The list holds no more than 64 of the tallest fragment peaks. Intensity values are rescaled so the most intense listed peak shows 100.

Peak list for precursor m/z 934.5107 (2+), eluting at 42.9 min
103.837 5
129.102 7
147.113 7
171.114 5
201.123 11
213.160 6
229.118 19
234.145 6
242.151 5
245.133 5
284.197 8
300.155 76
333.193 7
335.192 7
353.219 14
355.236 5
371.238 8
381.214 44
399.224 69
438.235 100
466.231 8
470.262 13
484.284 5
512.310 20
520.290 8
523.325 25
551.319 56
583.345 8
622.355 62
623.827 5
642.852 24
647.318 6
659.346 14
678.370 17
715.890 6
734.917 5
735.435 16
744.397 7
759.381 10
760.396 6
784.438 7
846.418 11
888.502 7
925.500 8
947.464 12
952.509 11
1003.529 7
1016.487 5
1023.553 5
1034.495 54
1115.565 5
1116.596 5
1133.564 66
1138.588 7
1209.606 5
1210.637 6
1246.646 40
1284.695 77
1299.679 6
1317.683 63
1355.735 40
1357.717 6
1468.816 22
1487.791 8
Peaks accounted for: 147.113 is y1, 333.193 is y2, 647.318 is y5, 760.396 is y6, 888.502 is y7, 1003.529 is y8, 1116.596 is y9, 1284.695 is y11, 642.852 is y11^2+, 1355.735 is y12, 678.370 is y12^2+, 1468.816 is y13, 734.917 is y13^2+, 784.438 is y14^2+, 229.118 is b2, 300.155 is b3, 399.224 is b4, 512.310 is b5, 583.345 is b6, 129.102 is y1-H2O, 381.214 is b4-H2O, 201.123 is a2, 925.500 is precursor-NH3^2+, 171.114 is int(AV), 213.160 is int(VI), 284.197 is int(LAV), 353.219 is int(IAPA), 355.236 is int(AVIA)
Call: DLAVIAPALDKINEAWK with an M+1 precursor
Confidence: uncertain, 50%
Other contenders: something unlisted, uncertain, 50%
Observed mass: 1867.007 Da (M+1 peak)

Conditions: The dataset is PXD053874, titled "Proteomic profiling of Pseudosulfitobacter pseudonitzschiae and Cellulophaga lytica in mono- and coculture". The study covers Cellulophaga lytica and Pseudosulfitobacter pseudonitzschiae. Recorded for this sample: material: cells from agar colonies; medium: RMAR agar (1.2% agar). Protease for the digest: trypsin. Precursors were fragmented using HCD; instrument: Orbitrap Exploris 480.